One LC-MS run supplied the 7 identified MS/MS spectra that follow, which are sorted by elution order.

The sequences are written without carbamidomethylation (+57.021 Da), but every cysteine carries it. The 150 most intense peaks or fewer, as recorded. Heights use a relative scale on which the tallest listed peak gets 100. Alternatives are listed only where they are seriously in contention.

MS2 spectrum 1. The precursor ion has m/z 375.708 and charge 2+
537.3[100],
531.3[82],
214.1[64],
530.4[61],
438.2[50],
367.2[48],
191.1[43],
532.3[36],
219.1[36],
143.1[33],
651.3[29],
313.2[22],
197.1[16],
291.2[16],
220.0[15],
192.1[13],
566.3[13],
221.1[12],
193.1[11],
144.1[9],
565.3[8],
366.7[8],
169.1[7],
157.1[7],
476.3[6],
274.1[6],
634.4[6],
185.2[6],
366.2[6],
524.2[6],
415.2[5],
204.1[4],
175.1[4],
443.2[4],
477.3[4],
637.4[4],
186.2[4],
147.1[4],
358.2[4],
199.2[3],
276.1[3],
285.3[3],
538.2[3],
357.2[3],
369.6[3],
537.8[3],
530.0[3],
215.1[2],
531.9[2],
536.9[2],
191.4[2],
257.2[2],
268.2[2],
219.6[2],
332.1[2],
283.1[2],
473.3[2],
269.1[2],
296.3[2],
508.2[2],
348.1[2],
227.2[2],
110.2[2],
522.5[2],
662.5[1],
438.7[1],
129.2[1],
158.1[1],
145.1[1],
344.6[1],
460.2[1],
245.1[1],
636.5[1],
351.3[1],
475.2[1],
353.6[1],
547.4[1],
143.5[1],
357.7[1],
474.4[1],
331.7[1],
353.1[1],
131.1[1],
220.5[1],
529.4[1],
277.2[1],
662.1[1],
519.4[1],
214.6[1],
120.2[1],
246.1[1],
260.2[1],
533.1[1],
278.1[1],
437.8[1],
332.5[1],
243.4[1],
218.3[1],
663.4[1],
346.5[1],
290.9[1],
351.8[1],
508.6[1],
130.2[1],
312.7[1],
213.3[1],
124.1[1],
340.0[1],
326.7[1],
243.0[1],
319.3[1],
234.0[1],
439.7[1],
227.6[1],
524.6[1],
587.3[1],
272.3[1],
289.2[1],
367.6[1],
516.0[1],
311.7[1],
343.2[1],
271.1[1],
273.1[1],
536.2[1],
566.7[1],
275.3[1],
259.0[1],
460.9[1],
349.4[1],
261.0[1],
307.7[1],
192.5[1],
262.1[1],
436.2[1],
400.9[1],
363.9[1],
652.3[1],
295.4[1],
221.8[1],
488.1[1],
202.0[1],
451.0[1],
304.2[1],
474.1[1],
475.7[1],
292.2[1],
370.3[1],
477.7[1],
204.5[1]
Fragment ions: y1 = 147.1, b2-NH3 = 197.1, y2 = 204.1, b2 = 214.1, y3-NH3 = 274.1, a3 = 285.3, y3 = 291.2, b3 = 313.2, precursor-H2O++ = 367.2, y4 = 438.2, b4-NH3 = 443.2, y5 = 537.3, y6-NH3 = 634.4, y6 = 651.3, y6 isotope = 652.3
Best candidate: VNVFSGK
Conf.: 99%
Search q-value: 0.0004

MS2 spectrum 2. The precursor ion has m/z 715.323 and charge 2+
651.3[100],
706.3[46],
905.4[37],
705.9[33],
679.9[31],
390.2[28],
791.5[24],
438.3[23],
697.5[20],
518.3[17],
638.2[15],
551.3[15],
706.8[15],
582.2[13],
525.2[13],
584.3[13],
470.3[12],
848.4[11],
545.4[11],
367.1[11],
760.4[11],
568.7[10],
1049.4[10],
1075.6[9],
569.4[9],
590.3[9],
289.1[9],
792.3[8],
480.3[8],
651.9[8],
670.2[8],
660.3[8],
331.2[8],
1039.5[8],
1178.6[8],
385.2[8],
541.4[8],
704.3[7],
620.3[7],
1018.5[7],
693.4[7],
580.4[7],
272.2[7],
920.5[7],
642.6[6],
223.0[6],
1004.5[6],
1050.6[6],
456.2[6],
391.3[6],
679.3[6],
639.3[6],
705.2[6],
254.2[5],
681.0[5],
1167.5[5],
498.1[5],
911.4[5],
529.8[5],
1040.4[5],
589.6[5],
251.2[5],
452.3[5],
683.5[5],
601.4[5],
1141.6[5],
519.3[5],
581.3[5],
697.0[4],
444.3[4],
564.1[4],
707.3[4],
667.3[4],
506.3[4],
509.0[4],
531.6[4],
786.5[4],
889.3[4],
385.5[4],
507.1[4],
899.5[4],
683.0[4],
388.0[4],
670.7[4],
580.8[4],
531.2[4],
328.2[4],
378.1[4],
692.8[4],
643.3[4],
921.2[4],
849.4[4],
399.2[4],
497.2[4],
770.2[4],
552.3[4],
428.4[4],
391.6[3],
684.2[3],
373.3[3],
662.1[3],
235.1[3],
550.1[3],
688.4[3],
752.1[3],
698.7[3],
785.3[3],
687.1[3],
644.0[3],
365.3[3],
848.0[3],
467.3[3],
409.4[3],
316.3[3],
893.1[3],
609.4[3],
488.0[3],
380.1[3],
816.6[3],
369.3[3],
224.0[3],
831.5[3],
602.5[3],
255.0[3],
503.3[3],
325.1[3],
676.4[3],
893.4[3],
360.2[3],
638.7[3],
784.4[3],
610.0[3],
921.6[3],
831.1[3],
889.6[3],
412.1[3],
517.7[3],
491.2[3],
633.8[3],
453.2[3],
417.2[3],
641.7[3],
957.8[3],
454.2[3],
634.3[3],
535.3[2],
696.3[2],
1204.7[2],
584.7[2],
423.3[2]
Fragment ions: a2 = 235.1, y2 = 289.1, b4 = 541.4, y9++ = 584.3, b5 = 670.2, precursor-H2O++ = 706.3, y6 = 760.4, y8 = 1004.5, b9 = 1141.6, y9 = 1167.5
Best candidate: YVYDEPM(ox)QVNR
Conf.: 90%
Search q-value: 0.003

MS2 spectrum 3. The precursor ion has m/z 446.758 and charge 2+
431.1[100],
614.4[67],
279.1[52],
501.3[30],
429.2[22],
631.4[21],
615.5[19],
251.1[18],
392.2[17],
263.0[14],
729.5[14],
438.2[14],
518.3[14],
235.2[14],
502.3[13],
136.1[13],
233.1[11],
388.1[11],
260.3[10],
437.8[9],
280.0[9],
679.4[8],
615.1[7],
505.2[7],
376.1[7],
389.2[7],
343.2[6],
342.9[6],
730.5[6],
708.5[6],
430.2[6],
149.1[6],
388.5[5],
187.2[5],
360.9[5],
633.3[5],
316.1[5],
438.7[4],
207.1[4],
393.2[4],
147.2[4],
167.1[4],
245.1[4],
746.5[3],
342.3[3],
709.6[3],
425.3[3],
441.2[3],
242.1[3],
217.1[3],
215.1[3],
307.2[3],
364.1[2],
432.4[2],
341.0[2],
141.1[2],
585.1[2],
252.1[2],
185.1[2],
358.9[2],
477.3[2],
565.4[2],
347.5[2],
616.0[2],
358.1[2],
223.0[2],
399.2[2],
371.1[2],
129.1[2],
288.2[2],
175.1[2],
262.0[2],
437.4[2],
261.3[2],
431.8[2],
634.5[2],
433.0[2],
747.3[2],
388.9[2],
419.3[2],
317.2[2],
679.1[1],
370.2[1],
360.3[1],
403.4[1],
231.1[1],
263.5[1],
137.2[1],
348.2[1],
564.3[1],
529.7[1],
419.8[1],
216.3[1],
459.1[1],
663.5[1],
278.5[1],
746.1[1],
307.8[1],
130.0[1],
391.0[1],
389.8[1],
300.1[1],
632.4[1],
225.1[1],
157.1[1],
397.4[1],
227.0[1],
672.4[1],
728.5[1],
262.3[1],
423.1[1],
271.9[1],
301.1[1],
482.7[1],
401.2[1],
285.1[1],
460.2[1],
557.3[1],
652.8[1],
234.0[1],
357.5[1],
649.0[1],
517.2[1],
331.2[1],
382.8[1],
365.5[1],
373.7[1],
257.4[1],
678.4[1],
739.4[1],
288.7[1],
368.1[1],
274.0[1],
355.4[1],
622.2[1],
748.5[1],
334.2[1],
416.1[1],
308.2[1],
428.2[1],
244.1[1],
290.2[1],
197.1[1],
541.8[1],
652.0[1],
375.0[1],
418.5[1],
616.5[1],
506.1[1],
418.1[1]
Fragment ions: y1 = 147.2, y2-H2O = 242.1, a2 = 251.1, y2 = 260.3, b2 = 279.1, a3 = 364.1, y3 = 388.1, b3 = 392.2, b3 isotope = 393.2, precursor-H2O++ = 437.8, a4 = 477.3, y4 = 501.3, y4 isotope = 502.3, b4 = 505.2, b4 isotope = 506.1, y5 = 614.4, b5 = 633.3, y6 = 729.5, y6 isotope = 730.5, b6 = 746.5, b6 isotope = 747.3
Best candidate: YDILQIK
Conf.: 99%
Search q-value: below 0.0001

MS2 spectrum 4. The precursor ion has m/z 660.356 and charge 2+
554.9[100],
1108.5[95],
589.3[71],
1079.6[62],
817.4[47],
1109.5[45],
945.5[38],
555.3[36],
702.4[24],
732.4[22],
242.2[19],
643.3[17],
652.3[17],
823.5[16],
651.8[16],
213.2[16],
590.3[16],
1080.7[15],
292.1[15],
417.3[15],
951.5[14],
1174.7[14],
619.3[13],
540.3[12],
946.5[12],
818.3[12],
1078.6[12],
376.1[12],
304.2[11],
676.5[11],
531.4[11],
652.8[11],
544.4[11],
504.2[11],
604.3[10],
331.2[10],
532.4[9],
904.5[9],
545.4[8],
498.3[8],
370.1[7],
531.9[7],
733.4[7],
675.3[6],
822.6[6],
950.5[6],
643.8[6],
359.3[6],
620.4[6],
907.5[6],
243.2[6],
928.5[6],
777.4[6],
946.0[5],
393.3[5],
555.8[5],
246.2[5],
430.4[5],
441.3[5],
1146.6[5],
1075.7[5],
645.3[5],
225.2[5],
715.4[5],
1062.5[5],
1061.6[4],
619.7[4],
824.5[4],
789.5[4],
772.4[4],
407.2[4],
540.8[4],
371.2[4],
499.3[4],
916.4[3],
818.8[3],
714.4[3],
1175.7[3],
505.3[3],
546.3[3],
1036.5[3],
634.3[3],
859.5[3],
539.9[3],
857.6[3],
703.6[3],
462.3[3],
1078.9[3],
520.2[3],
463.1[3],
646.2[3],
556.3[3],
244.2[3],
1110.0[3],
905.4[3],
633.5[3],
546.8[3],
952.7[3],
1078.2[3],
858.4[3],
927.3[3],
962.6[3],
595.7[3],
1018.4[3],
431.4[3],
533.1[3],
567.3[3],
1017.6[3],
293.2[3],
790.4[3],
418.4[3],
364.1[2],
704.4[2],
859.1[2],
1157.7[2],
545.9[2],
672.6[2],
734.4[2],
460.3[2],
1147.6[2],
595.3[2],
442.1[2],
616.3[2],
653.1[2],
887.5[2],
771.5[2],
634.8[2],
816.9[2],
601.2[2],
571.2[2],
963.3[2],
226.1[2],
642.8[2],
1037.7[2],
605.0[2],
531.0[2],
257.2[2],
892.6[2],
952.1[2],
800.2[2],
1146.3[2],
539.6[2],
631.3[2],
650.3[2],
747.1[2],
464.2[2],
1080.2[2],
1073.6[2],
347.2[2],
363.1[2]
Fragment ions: b2-NH3 = 225.2, b2 = 242.2, y2 = 246.2, y3 = 359.3, b3 = 370.1, y4 = 430.4, b4 = 498.3, y5 = 544.4, b5 = 645.3, y6 = 675.3, y8 = 950.5, y9 = 1078.6
Best candidate: LQQQFMNALVK
Conf.: 90%
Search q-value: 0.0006

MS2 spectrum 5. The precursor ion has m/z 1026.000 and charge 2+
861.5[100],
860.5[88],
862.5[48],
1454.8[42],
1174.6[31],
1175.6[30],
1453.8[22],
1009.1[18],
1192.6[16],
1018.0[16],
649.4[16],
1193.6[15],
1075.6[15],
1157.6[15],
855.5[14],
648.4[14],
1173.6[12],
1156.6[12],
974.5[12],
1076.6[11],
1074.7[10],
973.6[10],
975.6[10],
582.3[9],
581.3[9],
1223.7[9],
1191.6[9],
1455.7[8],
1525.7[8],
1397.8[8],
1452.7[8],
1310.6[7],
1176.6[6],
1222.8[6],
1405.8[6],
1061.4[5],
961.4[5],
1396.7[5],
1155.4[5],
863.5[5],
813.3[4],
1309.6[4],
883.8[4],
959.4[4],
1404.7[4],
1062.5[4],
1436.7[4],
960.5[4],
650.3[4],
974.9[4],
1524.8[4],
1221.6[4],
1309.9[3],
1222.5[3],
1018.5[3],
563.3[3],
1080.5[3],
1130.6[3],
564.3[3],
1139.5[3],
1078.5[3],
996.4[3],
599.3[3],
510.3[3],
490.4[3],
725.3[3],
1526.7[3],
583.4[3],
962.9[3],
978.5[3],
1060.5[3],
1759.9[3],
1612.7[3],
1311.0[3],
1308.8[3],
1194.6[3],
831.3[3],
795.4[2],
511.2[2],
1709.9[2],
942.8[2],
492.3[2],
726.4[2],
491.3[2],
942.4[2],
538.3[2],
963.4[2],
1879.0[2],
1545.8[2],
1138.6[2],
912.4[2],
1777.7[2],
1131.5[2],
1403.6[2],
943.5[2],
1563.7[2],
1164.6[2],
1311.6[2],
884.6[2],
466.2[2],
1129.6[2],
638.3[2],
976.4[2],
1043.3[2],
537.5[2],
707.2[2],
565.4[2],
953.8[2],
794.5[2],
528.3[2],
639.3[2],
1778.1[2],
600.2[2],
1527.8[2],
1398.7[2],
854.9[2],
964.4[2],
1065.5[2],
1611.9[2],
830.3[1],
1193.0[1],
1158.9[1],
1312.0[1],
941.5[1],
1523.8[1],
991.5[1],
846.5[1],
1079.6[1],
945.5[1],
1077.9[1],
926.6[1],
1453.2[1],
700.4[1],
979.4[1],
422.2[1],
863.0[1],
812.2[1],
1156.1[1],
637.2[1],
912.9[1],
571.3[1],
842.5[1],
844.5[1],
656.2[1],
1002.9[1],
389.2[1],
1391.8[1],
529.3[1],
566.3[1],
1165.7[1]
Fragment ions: y4 = 490.4, b7-H2O = 510.3, b8-H2O = 581.3, b8-NH3 = 582.3, b8-NH3 isotope = 583.4, b8 = 599.3, y6 = 648.4, b10-H2O = 725.3, y8 = 860.5, b12-H2O = 959.4, y9 = 973.6, b13-H2O = 1060.5, y10 = 1074.7, b13 = 1078.5, b13 isotope = 1079.6, b14-H2O = 1173.6, b14 = 1191.6, y11 = 1221.6, y11 isotope = 1222.5, y12 = 1308.8, b16 = 1403.6, y14 = 1452.7
Best candidate: AGTGGPSAGSSFTLPDGTTITR
Conf.: 90%
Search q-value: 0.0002

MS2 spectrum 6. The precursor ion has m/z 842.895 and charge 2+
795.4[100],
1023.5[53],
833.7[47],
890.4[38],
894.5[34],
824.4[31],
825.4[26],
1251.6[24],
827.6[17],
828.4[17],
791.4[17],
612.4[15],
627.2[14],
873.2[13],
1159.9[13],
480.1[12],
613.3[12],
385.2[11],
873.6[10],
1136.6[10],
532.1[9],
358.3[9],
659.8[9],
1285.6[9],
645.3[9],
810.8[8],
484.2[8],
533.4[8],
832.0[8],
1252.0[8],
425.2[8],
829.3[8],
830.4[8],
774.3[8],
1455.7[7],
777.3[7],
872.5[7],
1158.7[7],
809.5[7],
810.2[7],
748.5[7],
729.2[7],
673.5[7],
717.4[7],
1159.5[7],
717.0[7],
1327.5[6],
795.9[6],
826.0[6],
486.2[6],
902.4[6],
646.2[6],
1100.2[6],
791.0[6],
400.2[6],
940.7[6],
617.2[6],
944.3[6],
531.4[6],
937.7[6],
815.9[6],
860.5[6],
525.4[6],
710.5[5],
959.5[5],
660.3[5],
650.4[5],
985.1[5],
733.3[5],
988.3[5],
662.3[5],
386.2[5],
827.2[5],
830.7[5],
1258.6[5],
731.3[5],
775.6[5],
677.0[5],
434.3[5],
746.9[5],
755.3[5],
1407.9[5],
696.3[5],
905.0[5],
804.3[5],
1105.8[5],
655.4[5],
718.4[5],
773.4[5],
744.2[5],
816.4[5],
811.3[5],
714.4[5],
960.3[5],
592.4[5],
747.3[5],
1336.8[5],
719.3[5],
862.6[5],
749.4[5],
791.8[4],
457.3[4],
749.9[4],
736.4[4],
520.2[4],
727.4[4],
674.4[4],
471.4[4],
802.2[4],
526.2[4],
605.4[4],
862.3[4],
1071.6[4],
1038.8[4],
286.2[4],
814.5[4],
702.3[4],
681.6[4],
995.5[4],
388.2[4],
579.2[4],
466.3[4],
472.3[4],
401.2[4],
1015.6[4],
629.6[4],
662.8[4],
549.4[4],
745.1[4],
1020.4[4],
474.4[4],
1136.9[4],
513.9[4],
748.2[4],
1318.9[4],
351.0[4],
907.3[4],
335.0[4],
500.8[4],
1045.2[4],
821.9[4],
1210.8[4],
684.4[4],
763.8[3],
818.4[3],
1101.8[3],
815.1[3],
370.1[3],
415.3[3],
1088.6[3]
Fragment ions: b3 = 335.0, b4 = 434.3, y4 = 480.1, b5-NH3 = 532.1, y5 = 627.2, b6-NH3 = 645.3, b6 = 662.3, b7-H2O = 773.4, b7-NH3 = 774.3, y7-H2O = 777.3, b7 = 791.4, y7 = 795.4, precursor-H2O++ = 833.7, b8-H2O = 872.5, b8 = 890.4, y8 = 894.5, y9 = 1023.5, y10 = 1136.6, y11 = 1251.6
Best candidate: YNGVDIEVPAFEM(ox)GK
Conf.: 99%
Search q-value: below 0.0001

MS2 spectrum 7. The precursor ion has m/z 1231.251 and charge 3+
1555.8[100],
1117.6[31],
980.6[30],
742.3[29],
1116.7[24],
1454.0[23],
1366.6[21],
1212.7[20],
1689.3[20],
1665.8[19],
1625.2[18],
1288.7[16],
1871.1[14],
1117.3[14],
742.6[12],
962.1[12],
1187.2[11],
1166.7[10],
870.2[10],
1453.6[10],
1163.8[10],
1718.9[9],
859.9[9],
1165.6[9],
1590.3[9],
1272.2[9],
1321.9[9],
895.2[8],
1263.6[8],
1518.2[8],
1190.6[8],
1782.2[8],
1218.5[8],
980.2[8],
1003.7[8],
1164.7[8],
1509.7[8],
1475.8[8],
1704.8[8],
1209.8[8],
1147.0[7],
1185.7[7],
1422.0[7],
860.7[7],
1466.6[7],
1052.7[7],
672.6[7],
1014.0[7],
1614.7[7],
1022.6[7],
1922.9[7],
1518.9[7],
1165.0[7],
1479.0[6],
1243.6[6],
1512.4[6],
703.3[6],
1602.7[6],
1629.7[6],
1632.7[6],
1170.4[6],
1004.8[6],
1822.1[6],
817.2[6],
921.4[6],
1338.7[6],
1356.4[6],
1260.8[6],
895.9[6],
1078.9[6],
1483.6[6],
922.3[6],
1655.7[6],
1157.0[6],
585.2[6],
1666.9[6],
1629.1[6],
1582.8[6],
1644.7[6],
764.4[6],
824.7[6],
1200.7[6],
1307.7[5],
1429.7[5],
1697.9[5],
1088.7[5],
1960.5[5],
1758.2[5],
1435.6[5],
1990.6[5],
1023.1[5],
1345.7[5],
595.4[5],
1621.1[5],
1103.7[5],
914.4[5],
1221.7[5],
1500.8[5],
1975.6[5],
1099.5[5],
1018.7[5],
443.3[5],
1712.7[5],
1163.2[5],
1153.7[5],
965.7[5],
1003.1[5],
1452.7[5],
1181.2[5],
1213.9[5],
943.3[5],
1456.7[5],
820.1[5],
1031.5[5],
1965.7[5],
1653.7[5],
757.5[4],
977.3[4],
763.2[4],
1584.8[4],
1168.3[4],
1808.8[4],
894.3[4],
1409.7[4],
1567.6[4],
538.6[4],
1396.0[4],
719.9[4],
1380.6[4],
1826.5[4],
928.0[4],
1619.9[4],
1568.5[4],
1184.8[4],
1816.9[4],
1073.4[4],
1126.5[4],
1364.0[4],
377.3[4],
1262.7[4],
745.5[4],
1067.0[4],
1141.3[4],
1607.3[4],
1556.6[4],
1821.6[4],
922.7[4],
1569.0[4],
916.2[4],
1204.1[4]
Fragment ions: y5 = 443.3, b6 = 742.3, b8 = 870.2, b18++ = 962.1, y10 = 980.6, b10 = 1116.7, y11 = 1117.6, y23++ = 1163.8, b11-H2O = 1185.7, y13 = 1345.7, b12 = 1366.6, b13 = 1454.0, y29++ = 1475.8, y15 = 1555.8, y15 isotope = 1556.6, b30++ = 1625.2, b15 = 1665.8, b15 isotope = 1666.9, b32++ = 1689.3, y34-H2O++ = 1782.2, y18 = 1871.1, b18 = 1922.9
Best candidate: (pyro)-QRPVYDGAFVSYSPDGVTDVPLEVHGTYTDGAPAK
Conf.: 90%
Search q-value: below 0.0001

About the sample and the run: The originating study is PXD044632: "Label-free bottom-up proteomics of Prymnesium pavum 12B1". In terms of species, the sample is from Prymnesium parvum. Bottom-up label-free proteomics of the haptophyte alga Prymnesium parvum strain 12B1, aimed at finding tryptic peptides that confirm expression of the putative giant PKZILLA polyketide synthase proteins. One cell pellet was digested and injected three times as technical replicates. Conditions of this sample: strain: 12B1; material: lyophilized cell pellet; extract: tryptic peptides (urea/SDS lysate). The peptides result from digestion with trypsin. How were the spectra acquired? On Orbitrap Fusion, using CID. Low-resolution MS/MS; allow 0.5 m/z on fragment masses.